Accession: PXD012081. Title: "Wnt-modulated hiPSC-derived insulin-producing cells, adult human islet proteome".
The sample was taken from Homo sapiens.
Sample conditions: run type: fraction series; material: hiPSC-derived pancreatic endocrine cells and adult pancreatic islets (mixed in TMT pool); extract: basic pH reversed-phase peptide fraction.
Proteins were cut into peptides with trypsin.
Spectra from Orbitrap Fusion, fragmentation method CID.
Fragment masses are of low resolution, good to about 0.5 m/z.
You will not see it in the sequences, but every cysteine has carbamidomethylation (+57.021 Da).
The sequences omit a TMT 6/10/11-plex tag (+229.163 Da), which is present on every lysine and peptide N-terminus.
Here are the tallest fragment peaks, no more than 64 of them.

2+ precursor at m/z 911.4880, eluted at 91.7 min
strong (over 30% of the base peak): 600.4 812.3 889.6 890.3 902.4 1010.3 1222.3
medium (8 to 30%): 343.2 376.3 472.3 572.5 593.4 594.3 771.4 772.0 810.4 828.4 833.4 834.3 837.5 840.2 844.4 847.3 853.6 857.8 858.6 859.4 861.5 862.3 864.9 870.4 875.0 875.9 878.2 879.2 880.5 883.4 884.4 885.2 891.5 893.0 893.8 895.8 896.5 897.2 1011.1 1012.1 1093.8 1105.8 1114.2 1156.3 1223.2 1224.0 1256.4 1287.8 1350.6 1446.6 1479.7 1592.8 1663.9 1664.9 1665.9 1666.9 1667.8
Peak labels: b5 812.3; y9 1222.3; prec-H2O²⁺ 902.4; b3 600.4; y7 1010.3; y6 897.2; b2 472.3; y9+i 1223.2; y5 810.4; y7+i 1011.1; y6-H2O 879.2; y11 1479.7; y1 376.3; b1 343.2; b11 1446.6; y10 1350.6
First choice: LEQPDLSSEMSK
Probability correct: 99%
Next best: none found
Mods: only the fixed ones
Elemental formula: C72[13C]8H134N16[15N]2O27S
Calculated monoisotopic mass: 1820.9596 Da
Backbone bonds with an ion: 7 of 11
Species: Homo sapiens
Order taken from the database: P4-D5, S8-S11